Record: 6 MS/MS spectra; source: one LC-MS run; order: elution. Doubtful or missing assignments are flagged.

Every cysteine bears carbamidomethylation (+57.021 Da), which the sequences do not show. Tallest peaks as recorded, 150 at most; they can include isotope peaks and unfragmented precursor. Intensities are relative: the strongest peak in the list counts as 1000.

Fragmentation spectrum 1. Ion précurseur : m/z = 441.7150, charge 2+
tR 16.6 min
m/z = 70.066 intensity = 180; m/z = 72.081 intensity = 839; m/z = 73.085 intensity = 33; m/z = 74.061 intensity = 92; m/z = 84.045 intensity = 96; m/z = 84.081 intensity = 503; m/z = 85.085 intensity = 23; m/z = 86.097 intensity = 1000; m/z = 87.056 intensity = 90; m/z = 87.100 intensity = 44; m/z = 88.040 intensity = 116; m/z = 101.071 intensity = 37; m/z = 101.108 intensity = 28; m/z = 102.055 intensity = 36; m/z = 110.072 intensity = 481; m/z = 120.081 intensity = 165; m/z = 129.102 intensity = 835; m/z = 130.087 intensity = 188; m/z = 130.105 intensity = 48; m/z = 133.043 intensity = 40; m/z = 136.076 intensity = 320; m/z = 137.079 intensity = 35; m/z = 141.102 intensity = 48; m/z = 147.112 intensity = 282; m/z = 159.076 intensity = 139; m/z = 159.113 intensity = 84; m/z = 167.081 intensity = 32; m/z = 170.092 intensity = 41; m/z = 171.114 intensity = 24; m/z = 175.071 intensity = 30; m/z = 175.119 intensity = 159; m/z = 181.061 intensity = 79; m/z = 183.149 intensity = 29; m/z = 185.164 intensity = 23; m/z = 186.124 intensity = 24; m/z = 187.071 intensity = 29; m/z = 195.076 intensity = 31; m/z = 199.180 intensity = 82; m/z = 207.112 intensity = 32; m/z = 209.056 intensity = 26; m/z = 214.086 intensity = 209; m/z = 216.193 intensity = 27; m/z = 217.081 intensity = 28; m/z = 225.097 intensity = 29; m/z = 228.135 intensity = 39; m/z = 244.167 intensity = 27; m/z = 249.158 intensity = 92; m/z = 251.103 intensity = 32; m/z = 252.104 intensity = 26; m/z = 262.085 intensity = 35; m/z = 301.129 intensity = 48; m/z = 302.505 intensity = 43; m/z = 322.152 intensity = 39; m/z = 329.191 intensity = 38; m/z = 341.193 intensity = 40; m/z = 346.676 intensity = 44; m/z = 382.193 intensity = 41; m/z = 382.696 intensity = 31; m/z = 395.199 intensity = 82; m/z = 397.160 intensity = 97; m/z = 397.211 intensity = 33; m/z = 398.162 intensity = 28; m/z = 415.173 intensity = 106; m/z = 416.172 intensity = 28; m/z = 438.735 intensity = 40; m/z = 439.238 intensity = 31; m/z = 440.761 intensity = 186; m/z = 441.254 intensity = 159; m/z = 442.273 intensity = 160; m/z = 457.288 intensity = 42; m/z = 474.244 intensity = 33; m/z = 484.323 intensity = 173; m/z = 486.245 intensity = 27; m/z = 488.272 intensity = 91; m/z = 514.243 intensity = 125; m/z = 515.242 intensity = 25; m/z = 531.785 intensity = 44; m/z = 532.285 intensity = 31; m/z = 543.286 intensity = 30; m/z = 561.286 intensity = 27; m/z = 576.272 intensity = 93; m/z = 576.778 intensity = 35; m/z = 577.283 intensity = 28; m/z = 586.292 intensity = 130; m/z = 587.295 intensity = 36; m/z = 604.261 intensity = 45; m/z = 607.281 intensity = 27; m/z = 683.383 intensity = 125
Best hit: unknown

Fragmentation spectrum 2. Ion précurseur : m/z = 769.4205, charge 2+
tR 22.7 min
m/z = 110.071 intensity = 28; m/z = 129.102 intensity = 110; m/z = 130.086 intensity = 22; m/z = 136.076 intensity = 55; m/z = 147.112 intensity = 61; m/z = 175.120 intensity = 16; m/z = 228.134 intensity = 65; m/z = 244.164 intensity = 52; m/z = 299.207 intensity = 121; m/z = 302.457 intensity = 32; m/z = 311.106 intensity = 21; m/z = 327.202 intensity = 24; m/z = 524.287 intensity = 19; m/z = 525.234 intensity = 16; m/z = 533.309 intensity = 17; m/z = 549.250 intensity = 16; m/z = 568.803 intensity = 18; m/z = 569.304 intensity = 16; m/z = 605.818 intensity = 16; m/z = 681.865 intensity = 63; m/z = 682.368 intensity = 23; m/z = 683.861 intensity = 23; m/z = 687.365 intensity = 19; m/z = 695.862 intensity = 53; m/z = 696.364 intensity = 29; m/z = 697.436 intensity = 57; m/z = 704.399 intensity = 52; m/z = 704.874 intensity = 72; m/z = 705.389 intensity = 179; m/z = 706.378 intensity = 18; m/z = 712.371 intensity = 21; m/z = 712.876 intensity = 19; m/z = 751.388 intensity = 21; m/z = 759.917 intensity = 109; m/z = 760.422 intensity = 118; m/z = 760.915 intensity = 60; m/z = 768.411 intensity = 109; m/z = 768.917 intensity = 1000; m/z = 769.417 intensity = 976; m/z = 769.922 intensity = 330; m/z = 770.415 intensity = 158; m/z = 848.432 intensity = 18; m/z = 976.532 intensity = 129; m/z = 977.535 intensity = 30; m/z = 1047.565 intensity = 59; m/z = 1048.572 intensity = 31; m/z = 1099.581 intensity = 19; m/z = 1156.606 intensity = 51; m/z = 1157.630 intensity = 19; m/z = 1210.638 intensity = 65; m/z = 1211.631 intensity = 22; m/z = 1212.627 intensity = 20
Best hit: not identified

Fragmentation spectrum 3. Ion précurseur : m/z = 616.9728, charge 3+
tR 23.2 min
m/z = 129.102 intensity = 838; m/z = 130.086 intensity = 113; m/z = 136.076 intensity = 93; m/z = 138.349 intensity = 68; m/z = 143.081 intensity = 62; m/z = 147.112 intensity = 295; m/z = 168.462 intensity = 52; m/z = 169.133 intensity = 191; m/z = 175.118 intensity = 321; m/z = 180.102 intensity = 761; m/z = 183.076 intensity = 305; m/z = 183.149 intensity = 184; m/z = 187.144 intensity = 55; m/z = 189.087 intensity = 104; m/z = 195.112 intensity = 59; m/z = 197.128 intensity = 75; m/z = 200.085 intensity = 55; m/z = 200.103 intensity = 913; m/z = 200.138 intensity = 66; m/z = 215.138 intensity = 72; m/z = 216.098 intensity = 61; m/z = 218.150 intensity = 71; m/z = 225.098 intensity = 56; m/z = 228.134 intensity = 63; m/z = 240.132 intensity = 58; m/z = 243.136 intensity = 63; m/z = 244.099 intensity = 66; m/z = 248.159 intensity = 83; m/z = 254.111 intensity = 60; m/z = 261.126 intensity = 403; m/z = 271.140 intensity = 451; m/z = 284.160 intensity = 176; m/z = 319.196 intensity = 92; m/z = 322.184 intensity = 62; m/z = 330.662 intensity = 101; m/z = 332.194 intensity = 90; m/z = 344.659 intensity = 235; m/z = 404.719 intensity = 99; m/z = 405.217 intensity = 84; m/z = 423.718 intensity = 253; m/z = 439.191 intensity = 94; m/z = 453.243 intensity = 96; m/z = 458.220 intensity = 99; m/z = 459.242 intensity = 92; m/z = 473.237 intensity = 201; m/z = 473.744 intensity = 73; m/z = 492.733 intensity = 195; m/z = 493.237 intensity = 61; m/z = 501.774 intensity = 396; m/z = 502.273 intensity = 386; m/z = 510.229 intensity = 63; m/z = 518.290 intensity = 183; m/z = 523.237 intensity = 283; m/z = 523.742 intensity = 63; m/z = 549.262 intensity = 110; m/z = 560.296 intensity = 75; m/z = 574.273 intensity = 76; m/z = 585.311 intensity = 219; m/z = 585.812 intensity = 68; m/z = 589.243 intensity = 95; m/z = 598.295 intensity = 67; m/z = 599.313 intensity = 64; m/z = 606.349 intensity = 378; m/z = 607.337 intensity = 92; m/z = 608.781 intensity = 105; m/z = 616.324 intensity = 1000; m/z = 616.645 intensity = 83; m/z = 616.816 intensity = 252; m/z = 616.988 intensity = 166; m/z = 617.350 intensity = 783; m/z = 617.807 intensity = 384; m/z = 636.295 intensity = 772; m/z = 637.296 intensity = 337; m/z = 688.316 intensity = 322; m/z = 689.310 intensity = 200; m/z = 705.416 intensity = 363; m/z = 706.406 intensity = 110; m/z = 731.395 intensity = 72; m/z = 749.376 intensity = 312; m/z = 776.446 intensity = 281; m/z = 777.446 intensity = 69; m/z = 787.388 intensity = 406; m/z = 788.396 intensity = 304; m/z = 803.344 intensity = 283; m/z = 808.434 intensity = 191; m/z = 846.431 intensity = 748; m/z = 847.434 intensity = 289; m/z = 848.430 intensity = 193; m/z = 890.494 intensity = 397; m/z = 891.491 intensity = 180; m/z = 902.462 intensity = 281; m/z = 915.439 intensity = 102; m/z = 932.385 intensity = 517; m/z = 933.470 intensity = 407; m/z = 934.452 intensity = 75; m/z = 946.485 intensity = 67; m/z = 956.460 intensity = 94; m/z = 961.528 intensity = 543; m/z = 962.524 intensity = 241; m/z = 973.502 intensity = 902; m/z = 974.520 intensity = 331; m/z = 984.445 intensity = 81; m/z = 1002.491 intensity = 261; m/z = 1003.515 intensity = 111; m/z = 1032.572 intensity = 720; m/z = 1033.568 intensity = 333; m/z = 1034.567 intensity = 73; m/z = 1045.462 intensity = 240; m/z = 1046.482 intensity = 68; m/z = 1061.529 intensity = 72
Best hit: no confident match
Part of the spectrum fits: AQAANAVSTVATK, 2+, precursor 616.34. Ions: y1 (147.112), b2 (200.103), y2 (248.159), b3 (271.140), y3 (319.196), y6 (606.349), y7 (705.416), y8 (776.446), y9 (890.494), y10 (961.528), y11 (1032.572)

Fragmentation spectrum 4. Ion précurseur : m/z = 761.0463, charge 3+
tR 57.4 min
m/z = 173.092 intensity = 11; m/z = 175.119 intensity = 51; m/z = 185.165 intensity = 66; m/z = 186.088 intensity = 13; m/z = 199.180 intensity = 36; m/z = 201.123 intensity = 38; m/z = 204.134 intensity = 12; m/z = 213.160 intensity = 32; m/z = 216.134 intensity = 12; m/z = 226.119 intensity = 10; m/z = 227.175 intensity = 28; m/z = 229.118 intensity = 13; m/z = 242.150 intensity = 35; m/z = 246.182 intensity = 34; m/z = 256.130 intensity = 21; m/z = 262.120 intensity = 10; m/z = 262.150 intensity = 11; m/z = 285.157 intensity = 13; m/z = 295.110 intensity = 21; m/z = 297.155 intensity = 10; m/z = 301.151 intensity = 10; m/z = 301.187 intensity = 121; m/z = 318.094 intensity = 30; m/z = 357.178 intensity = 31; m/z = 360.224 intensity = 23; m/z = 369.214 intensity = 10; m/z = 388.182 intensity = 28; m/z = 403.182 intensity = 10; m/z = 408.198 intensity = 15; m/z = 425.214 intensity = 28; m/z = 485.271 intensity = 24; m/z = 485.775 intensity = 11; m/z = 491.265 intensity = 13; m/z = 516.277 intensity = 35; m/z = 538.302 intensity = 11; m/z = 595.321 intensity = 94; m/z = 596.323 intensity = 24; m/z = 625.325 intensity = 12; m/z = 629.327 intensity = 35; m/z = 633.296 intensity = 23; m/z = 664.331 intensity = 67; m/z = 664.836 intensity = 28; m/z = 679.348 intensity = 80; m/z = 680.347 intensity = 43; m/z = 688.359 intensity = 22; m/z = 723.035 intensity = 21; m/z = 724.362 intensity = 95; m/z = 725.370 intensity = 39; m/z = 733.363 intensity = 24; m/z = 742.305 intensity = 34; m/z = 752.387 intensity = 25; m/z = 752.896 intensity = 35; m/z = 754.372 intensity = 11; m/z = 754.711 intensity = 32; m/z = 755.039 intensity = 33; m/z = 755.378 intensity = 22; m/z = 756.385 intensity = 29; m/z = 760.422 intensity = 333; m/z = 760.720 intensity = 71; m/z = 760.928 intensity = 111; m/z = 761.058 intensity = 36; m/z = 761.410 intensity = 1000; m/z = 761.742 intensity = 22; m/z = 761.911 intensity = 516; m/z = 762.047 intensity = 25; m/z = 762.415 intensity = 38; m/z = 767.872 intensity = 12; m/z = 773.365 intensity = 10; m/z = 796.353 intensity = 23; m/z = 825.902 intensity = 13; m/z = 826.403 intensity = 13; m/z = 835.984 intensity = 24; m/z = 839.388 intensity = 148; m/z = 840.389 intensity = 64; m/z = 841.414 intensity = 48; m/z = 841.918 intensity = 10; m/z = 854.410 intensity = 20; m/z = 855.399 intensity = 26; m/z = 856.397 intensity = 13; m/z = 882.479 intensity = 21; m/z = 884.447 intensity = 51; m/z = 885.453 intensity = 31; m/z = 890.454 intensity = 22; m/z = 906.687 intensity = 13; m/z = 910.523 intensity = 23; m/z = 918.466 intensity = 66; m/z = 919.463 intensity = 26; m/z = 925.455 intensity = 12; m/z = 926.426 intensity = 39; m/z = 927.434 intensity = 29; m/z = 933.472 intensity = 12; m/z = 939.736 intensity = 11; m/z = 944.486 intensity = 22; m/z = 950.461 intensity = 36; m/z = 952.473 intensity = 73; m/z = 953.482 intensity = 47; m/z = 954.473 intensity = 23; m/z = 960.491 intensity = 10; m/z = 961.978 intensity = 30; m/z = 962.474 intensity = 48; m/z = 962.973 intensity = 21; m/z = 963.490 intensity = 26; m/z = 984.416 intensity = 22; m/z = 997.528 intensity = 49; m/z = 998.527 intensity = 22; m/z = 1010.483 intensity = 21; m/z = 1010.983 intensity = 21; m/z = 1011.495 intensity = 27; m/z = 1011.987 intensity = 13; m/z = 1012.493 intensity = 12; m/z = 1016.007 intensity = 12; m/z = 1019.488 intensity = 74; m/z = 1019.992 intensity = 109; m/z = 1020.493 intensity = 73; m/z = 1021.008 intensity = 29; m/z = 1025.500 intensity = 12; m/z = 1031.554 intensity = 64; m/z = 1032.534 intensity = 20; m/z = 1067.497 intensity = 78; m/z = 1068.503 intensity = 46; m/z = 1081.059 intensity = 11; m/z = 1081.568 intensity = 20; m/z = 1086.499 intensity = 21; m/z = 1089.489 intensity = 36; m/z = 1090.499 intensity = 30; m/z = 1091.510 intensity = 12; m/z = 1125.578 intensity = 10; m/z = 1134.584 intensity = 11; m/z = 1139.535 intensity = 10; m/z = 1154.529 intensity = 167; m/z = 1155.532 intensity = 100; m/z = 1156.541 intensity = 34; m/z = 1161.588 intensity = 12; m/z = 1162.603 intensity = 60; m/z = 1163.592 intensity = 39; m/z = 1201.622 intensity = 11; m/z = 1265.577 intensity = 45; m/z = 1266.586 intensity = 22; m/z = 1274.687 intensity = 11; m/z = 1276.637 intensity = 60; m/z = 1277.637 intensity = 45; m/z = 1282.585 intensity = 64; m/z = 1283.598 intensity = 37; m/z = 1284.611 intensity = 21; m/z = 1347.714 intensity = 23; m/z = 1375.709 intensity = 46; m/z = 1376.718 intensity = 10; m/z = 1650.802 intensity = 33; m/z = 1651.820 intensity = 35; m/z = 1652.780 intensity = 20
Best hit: unknown

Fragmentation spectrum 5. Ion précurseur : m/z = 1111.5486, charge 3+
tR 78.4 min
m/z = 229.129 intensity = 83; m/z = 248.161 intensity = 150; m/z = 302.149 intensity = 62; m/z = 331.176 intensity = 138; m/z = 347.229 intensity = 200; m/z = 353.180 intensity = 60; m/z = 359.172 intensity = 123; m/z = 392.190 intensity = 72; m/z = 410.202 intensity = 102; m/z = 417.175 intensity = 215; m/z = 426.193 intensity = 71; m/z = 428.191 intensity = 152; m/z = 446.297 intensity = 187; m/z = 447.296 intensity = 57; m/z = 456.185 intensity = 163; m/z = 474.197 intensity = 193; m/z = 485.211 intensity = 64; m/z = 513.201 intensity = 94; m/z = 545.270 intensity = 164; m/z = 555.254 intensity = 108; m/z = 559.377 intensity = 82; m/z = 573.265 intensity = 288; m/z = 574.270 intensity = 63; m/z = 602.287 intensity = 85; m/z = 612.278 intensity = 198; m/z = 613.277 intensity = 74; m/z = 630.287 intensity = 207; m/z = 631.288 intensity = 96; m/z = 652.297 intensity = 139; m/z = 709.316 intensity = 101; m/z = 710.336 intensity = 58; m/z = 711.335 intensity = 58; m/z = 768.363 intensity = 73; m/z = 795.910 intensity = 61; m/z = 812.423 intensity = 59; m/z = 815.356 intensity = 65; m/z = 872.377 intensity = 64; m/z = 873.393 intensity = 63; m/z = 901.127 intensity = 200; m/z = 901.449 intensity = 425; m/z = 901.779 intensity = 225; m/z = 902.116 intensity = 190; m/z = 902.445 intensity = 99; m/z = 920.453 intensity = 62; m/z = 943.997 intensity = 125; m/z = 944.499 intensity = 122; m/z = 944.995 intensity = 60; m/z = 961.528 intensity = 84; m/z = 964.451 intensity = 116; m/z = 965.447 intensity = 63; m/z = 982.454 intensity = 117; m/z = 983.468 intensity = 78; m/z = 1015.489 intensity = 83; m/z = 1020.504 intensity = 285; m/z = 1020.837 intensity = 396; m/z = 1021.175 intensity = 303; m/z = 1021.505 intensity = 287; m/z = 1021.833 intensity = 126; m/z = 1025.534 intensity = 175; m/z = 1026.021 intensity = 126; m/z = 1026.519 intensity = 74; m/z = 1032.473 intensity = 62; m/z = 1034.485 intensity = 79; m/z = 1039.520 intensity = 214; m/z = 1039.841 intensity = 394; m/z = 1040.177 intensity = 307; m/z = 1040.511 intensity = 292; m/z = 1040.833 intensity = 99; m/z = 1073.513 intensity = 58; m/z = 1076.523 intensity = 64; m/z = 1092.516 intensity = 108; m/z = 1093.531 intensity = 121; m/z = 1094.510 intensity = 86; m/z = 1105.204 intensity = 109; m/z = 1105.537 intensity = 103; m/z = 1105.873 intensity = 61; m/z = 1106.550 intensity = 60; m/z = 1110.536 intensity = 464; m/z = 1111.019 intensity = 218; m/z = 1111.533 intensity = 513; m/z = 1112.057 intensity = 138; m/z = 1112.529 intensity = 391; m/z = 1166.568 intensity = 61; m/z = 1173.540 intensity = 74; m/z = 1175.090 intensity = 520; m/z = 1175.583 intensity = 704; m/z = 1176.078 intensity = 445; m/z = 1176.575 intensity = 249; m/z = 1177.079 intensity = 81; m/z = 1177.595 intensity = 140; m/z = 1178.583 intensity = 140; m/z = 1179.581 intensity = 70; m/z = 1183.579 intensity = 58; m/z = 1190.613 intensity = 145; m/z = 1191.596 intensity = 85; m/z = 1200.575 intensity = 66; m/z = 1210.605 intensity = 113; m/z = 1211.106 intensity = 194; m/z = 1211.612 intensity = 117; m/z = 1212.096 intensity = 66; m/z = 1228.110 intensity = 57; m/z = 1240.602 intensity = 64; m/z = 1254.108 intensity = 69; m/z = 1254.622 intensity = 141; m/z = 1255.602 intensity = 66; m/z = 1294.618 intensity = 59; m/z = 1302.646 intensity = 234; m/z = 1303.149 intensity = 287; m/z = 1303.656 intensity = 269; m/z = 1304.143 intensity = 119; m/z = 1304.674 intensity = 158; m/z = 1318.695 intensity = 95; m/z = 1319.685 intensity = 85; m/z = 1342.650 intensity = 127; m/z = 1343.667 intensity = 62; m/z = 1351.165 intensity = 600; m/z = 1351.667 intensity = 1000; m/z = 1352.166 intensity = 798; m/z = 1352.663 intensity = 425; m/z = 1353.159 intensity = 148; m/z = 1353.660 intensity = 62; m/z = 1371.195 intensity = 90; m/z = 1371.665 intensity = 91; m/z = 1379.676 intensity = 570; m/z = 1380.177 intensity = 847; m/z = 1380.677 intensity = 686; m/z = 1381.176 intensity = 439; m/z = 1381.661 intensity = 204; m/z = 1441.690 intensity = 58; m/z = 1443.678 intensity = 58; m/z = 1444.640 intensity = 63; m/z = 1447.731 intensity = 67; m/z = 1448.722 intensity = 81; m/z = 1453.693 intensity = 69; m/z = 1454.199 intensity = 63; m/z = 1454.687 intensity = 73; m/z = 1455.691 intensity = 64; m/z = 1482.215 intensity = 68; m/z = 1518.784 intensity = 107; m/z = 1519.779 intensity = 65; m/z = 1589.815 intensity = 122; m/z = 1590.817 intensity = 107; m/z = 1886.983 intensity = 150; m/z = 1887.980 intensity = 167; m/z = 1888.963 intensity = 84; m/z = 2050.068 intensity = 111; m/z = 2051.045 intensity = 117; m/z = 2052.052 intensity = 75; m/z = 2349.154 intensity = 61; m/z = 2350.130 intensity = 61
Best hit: unknown

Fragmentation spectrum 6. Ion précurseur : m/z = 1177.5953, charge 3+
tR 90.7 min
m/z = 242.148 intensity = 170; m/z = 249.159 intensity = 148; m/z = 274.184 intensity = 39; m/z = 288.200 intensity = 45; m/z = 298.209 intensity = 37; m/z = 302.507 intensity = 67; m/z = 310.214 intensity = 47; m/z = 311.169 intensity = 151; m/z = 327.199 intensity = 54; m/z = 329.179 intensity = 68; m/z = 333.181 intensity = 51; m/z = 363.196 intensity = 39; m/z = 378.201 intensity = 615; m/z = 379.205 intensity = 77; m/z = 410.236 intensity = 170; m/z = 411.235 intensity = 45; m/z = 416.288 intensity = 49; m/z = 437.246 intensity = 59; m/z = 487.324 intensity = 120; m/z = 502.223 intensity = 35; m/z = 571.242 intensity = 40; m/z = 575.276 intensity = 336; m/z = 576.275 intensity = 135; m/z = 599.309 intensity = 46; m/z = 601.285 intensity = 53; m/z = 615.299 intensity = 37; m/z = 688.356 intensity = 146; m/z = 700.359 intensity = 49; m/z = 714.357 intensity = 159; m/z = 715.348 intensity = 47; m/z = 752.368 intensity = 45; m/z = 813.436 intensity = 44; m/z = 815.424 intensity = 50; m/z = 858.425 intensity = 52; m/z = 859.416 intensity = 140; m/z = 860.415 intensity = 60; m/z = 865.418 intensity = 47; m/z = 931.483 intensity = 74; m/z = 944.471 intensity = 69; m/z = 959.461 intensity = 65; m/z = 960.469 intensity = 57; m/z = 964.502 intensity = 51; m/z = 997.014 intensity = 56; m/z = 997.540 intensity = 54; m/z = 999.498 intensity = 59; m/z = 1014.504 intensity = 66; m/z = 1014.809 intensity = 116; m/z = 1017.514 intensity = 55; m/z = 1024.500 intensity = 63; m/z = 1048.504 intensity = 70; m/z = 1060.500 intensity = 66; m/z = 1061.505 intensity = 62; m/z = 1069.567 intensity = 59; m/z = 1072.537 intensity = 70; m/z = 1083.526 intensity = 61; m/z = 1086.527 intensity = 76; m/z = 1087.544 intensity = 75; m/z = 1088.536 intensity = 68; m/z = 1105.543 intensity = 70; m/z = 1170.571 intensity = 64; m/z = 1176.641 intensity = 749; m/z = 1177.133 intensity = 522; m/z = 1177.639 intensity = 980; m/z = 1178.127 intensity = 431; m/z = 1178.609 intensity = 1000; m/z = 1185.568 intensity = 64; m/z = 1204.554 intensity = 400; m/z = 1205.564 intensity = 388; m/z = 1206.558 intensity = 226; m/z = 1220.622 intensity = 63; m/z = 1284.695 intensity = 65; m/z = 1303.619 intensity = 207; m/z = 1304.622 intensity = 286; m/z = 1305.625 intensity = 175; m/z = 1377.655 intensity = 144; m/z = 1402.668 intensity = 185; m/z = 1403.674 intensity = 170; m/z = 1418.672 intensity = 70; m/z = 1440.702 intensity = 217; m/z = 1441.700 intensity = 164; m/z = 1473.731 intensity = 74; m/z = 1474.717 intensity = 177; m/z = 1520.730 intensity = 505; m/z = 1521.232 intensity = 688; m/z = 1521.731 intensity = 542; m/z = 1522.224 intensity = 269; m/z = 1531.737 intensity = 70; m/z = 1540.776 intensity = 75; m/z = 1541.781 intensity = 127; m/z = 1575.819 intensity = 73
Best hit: not identified

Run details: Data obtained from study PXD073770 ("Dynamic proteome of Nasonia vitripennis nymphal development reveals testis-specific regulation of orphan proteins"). In terms of species, the sample is from Nasonia vitripennis. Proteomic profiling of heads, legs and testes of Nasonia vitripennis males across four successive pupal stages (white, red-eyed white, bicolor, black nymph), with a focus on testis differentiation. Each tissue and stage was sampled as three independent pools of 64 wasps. The protease here was trypsin. Acquisition was done on Q Exactive HF.